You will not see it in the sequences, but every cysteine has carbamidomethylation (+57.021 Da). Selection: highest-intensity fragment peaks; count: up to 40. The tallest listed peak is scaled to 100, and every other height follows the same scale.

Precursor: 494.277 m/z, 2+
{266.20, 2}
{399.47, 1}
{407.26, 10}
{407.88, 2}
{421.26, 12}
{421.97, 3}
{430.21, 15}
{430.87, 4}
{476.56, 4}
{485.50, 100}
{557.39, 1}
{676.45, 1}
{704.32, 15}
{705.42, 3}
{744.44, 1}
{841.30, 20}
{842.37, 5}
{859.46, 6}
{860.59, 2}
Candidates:
1. SRLEAFHK, 0.95
Formula: C44H70N14O12
Calculated monoisotopic mass: 986.5298 Da
Cleavages seen: 3 of 7
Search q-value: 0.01
Observed mass: 986.539 Da
Residues whose order the peaks leave open: S1-A5
Peak annotations: {"266.20": "y2-18", "421.26": "b7^2", "485.50": "precursor-18^2", "557.39": "b5", "704.32": "b6", "705.42": "b6 13C", "841.30": "b7", "842.37": "b7 13C"}

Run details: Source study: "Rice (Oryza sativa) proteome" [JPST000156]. This sample is of Oryza sativa origin. Sample details: material: undifferentiated cultured cells; extract: tryptic digest; fraction: IEF fraction 5. Digestion of the proteins employed trypsin. Measurements were performed with LTQ Orbitrap as the instrument. Fragments were measured at unit resolution, so match them within 0.5 m/z.